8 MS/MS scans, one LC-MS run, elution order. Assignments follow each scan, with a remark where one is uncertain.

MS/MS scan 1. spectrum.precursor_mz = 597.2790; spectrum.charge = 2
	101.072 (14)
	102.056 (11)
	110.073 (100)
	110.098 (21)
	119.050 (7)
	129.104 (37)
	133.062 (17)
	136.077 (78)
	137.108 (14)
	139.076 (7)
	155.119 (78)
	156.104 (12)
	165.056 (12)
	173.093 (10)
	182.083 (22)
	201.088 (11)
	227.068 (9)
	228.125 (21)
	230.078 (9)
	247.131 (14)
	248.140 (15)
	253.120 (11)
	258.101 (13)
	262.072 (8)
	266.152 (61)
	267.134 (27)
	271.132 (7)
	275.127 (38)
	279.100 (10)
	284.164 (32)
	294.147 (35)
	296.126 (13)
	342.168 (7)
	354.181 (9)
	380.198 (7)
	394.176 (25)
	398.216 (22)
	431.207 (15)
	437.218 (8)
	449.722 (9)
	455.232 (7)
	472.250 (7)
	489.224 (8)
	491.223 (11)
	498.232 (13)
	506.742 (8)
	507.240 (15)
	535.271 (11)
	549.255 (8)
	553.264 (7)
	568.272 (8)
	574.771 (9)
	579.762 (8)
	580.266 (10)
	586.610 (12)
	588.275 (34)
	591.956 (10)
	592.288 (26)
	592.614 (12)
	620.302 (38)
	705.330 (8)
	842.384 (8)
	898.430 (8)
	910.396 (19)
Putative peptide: (+26.02)-EKNGKAEDNY
Estimated confidence: 0.40
Fragment ions:
| m/z | ion |
|---|---|
| 102.056 | Imm-E |
| 136.077 | Imm-Y |
| 182.083 | y1 |
| 266.152 | b2-H2O |
| 267.134 | b2-NH3 |
| 279.100 | y2-NH3 |
| 284.164 | b2 |
| 296.126 | y2 |
| 380.198 | b3-H2O |
| 437.218 | b4-H2O |
| 449.722 | b8^2 |
| 455.232 | b4 |
| 498.232 | b9-NH3^2 |
| 506.742 | b9^2 |
| 588.275 | p-H2O^2 |
| 898.430 | b8 |
| 910.396 | y8 |

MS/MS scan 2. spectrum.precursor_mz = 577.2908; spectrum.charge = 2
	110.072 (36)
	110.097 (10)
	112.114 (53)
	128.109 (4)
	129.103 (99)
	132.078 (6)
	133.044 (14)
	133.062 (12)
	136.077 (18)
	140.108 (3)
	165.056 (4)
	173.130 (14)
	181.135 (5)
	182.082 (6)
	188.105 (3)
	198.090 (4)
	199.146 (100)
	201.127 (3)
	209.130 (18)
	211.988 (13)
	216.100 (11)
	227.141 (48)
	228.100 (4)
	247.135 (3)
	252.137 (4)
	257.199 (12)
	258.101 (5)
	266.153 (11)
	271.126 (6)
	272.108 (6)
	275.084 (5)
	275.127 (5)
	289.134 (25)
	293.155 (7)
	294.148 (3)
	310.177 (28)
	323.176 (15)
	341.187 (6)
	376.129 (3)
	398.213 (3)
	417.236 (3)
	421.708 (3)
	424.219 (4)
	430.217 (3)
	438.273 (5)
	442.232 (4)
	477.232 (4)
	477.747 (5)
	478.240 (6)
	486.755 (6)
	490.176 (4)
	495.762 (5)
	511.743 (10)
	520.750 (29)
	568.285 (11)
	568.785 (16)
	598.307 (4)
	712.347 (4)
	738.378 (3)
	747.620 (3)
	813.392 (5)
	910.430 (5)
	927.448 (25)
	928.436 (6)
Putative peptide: (+26.02)-LSNTNC(+57.02)KKY
Estimated confidence: 0.80
Fragment ions:
| m/z | ion |
|---|---|
| 112.114 | a1 |
| 133.044 | Imm-C(cam) |
| 136.077 | Imm-Y |
| 140.108 | b1 |
| 182.082 | y1 |
| 188.105 | int NT-CO |
| 198.090 | int NT-H2O |
| 199.146 | a2 |
| 209.130 | b2-H2O |
| 216.100 | int NT |
| 227.141 | b2 |
| 257.199 | int KK |
| 275.084 | int NC(+57.02) |
| 289.134 | int C(+57.02)K |
| 293.155 | y2-NH3 |
| 310.177 | y2 |
| 323.176 | b3-H2O |
| 341.187 | b3 |
| 376.129 | int TNC(+57.02) |
| 424.219 | b4-H2O |
| 438.273 | y3 |
| 442.232 | b4 |
| 477.747 | b8-H2O^2 |
| 478.240 | b8-NH3^2 |
| 486.755 | b8^2 |
| 490.176 | int NTNC(+57.02) |
| 568.285 | p-H2O^2 |
| 568.785 | p-NH3^2 |
| 598.307 | y4 |
| 712.347 | y5 |
| 813.392 | y6 |
| 910.430 | y7-NH3 |
| 927.448 | y7 |

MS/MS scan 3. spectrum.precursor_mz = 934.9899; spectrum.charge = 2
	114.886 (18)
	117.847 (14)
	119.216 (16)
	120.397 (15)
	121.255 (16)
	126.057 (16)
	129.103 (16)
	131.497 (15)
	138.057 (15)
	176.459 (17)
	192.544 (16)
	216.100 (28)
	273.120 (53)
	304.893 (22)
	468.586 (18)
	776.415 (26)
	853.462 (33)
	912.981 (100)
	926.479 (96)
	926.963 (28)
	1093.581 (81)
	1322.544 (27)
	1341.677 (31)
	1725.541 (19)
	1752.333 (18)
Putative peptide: TNGVRTFPSVRQSSGLY
Estimated confidence: 0.90
Mass error: +6.0 ppm; Backbone bonds with an ion: 4 of 16
Fragment ions:
| m/z | ion |
|---|---|
| 216.100 | b2 |
| 273.120 | b3 |
| 776.415 | b7 |
| 926.479 | p-NH3^2 |
| 1093.581 | y10 |
| 1341.677 | y12 |

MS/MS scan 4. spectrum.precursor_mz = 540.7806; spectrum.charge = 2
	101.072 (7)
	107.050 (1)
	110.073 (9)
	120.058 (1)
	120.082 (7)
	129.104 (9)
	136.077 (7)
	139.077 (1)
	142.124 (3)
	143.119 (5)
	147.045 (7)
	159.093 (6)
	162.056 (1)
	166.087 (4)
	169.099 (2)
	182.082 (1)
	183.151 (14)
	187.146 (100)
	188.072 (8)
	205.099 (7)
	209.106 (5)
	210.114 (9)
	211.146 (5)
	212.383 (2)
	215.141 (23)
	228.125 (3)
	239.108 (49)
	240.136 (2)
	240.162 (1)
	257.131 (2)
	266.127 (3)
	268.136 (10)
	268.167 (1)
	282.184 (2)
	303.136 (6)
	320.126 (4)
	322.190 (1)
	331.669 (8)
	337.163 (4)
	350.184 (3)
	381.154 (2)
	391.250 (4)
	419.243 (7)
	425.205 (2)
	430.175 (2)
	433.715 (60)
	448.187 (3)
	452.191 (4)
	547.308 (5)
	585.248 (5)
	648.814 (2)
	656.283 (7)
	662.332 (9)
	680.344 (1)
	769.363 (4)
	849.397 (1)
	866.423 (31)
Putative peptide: TLPIAHQDW
Estimated confidence: 0.99
Mass error: +6.2 ppm; Backbone bonds with an ion: 7 of 8; Protein match: Immunoglobulin heavy constant mu (IGHM, G1THZ6); Residues: 195-203
Fragment ions:
| m/z | ion |
|---|---|
| 101.072 | Imm-Q |
| 110.073 | Imm-H |
| 159.093 | Imm-W |
| 183.151 | int LP-CO |
| 187.146 | a2 |
| 205.099 | y1 |
| 209.106 | int AH |
| 211.146 | int LP |
| 215.141 | b2 |
| 266.127 | int HQ |
| 282.184 | int PIA |
| 320.126 | y2 |
| 322.190 | int IAH |
| 337.163 | int AHQ |
| 381.154 | int HQD |
| 419.243 | int PIAH |
| 425.205 | y7-NH3^2 |
| 430.175 | y3-H2O |
| 433.715 | y7^2 |
| 448.187 | y3 |
| 452.191 | int AHQD |
| 585.248 | y4 |
| 656.283 | y5 |
| 662.332 | int PIAHQD |
| 769.363 | y6 |
| 849.397 | y7-NH3 |
| 866.423 | y7 |

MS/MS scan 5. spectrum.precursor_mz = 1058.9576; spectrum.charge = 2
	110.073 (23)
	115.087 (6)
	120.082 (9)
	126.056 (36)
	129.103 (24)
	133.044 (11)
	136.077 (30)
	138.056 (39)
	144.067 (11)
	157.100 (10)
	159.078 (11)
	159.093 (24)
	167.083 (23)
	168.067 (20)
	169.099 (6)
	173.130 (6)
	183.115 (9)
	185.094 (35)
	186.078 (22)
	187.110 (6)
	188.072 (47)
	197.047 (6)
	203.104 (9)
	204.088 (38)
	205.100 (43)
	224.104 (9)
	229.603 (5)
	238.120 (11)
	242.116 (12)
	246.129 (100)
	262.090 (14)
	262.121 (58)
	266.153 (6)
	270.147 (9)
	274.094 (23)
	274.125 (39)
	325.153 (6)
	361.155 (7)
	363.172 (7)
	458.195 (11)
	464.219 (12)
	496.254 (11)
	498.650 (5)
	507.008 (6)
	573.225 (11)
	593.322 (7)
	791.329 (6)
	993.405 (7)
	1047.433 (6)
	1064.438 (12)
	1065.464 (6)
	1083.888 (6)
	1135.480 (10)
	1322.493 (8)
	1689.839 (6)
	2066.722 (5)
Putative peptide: C(+57.02)LPSASDDFAAGTTC(+57.02)VTTGW
Estimated confidence: 0.90
Mass error: +6.1 ppm; Backbone bonds with an ion: 8 of 19; Protein match: Chymotrypsinogen A (P00766); Residues: 122-141
Fragment ions:
| m/z | ion |
|---|---|
| 120.082 | Imm-F |
| 133.044 | a1 |
| 159.093 | Imm-W |
| 205.100 | y1 |
| 246.129 | a2 |
| 262.121 | y2 |
| 274.125 | b2 |
| 361.155 | int TC(+57.02)V |
| 363.172 | y3 |
| 458.195 | int PSASD |
| 464.219 | y4 |
| 573.225 | int PSASDD |
| 993.405 | b9 |
| 1064.438 | b10 |
| 1135.480 | b11 |

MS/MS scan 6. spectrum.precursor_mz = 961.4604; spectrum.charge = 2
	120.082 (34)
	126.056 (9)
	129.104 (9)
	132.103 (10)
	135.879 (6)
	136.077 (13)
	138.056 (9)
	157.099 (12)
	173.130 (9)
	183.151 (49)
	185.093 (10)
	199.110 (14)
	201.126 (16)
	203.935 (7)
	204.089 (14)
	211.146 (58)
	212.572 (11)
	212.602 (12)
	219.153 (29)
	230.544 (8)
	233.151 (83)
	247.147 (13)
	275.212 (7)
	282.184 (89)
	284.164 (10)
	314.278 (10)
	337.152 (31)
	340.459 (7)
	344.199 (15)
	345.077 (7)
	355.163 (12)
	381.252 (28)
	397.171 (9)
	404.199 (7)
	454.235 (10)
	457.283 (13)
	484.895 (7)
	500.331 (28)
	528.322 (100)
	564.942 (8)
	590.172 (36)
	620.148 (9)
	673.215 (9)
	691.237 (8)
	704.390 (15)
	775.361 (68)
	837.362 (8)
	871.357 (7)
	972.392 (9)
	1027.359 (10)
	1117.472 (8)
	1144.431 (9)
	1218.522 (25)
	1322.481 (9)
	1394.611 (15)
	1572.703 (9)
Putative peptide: VFPLAPC(+57.02)C(+57.02)GDTPSSTVTL
Estimated confidence: 0.90
Mass error: +5.3 ppm; Backbone bonds with an ion: 8 of 17
Fragment ions:
| m/z | ion |
|---|---|
| 120.082 | Imm-F |
| 132.103 | y1 |
| 219.153 | a2 |
| 233.151 | y2 |
| 247.147 | b2 |
| 282.184 | int PLA |
| 344.199 | b3 |
| 457.283 | b4 |
| 500.331 | a5 |
| 528.322 | b5 |
| 590.172 | int PC(+57.02)C(+57.02)GD |
| 704.390 | y7 |
| 1117.472 | b10 |
| 1218.522 | b11 |
| 1394.611 | y13 |
| 1572.703 | b15-H2O |

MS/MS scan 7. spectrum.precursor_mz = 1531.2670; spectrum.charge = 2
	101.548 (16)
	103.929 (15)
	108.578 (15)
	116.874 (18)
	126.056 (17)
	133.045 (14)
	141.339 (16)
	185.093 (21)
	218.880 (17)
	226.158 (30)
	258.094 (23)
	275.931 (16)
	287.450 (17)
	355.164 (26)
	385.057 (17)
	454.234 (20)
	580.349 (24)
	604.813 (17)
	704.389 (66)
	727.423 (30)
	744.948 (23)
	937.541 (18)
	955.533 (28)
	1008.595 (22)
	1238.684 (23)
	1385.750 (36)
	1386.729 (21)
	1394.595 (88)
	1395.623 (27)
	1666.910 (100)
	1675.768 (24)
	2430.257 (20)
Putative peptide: VTVSSGQPKAPSVFPLAPC(+57.02)C(+57.02)GDTPSSTVTL via the M+1 peak
Estimated confidence: 0.60
Fragment ions:
| m/z | ion |
|---|---|
| 133.045 | Imm-C(cam) |
| 185.093 | int PS |
| 226.158 | int PK |
| 258.094 | int PC(+57.02) |
| 580.349 | int PKAPSV |
| 704.389 | y7 |
| 955.533 | b10 |
| 1238.684 | b13 |
| 1385.750 | b14 |
| 1394.595 | y13 |
| 1666.910 | b17 |
| 1675.768 | y16 |

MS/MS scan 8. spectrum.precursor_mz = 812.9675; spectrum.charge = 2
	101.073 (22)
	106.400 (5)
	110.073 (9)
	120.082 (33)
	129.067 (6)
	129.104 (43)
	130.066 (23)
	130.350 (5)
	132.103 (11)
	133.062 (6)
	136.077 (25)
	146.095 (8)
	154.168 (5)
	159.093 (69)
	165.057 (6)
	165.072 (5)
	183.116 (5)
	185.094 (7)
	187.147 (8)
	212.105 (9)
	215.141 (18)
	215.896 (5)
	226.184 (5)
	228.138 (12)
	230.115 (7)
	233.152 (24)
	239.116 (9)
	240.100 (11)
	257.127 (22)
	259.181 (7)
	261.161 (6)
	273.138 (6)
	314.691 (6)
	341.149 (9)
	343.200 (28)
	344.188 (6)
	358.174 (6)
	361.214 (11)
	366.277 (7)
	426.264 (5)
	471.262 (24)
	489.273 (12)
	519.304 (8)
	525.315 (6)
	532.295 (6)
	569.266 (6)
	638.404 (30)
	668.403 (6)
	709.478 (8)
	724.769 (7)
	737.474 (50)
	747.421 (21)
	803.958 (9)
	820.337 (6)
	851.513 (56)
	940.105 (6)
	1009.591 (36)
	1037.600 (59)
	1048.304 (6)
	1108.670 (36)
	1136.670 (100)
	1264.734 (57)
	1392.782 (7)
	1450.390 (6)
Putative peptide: (+26.02)-ARVTALVNWVQQTL
Estimated confidence: 0.60
Fragment ions:
| m/z | ion |
|---|---|
| 101.073 | Imm-Q |
| 132.103 | y1 |
| 159.093 | Imm-W |
| 212.105 | int QT-H2O |
| 215.141 | y2-H2O |
| 228.138 | int VQ |
| 230.115 | int QT |
| 233.152 | y2 |
| 257.127 | int QQ |
| 343.200 | y3-H2O |
| 344.188 | y3-NH3 |
| 358.174 | int QQT |
| 361.214 | y3 |
| 426.264 | b8^2 |
| 471.262 | y4-H2O |
| 489.273 | y4 |
| 519.304 | b9^2 |
| 525.315 | b5 |
| 638.404 | b6 |
| 709.478 | a7 |
| 737.474 | b7 |
| 747.421 | b13^2 |
| 803.958 | p-H2O^2 |
| 851.513 | b8 |
| 1037.600 | b9 |
| 1108.670 | a10 |
| 1136.670 | b10 |
| 1264.734 | b11 |
| 1392.782 | b12 |

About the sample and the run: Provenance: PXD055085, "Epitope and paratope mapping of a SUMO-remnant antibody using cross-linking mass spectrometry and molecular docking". The sample was taken from Oryctolagus sp. 'Rabbit_OD'. Antibody denatured in SDC/TCEP, alkylated with chloroacetamide, digested with various proteases (trypsin, chymotrypsin, LysC, GluC, AspN, others); antibody-peptide complexes cross-linked with DSS, DSSO or TBDSPP; nanoLC-MS/MS on Orbitrap instruments, some with FAIMS. Conditions of this sample: material: purified SUMO-remnant antibody; treatment: cross-linked with NQTGG peptide (DSS). The digesting enzyme was chymotrypsin.